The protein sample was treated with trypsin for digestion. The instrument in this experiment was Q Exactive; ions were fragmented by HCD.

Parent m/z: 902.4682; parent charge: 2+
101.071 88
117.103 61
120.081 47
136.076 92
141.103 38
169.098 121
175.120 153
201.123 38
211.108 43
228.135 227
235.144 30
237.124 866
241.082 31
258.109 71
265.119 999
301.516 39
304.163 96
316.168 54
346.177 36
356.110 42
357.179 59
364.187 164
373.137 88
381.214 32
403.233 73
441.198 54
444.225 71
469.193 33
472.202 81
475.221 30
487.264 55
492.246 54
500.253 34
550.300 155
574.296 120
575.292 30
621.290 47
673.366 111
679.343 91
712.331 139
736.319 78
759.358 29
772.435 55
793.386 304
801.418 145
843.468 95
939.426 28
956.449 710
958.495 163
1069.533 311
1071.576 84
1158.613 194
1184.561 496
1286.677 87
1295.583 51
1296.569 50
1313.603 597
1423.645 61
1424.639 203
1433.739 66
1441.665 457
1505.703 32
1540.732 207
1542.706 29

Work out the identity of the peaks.
immonium Q 101.071
immonium F 120.081
y(1) 175.120
y(5) 487.264
b(5)-H2O 500.253
y(6) 574.296
y(7) 673.366
y(8) 772.435
y(16) 2+ 801.418
y(9) 843.468
y(10) 958.495
y(11) 1071.576
y(12) 1158.613
y(13) 1286.677
y(14) 1433.739

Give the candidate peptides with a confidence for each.
- TTPAFQSLDAVVSGPSAR (0.99)

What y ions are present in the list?
y1, y5, y6, y7, y8, y9, y10, y11, y12, y13, y14 and y16.

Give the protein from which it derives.
non-specific serine/threonine protein kinase (AAK1, A0A8V0Z2Z3, Gallus gallus), residues 1124 to 1141.

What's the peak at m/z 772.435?
Peak m/z 772.435 -> y(8): the last 8 residues (VVSGPSAR), charge 1+.